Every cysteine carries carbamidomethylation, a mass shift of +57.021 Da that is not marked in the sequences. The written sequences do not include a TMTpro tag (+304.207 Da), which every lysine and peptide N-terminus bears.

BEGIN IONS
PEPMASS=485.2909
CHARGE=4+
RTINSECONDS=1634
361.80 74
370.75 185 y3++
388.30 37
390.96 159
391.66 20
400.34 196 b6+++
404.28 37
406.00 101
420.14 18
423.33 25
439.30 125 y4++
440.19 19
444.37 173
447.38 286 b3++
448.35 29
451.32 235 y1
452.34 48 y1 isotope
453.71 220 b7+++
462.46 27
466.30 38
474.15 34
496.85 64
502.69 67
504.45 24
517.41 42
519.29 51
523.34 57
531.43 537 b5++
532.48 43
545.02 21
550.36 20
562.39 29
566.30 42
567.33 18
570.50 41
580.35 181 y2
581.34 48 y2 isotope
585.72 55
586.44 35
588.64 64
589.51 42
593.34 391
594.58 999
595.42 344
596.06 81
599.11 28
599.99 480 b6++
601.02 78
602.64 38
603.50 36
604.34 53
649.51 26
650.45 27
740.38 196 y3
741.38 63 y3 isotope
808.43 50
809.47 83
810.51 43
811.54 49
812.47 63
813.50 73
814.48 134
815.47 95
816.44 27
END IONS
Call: GVKPAHCEK
Estimated probability: 99%
Mods: only the fixed ones | Elemental formula: C67[13C]21H147N17[15N]6O22S | Theoretical neutral mass: 1937.1338 Da | Precursor error: +0.3 ppm | Matched intensity: 40% | Cleavages seen: 5 of 8 | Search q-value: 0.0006 | Source protein: Ketimine reductase mu-crystallin (CRYM, Q14894) | Protein's organism: Homo sapiens | Measured neutral mass: 1937.134 Da | Order taken from the database: G1-K3, P4-A5

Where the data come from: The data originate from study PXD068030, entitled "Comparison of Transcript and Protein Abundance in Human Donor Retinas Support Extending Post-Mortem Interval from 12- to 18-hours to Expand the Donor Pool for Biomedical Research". The biological material was derived from Homo sapiens. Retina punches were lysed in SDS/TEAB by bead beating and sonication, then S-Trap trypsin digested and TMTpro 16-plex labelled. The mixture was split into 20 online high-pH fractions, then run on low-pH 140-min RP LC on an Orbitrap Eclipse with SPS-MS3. Recorded for this sample: material: retina (macular punch inferior to fovea); mixed in multiplex: post-mortem interval 12 h and 18 h, 7 donors; fraction: high pH fraction 23% acetonitrile. Enzymatic digestion was performed using trypsin. Fragmentation was carried out by CID, with Orbitrap Eclipse as the instrument. Expect fragment mass errors of up to 0.5 m/z.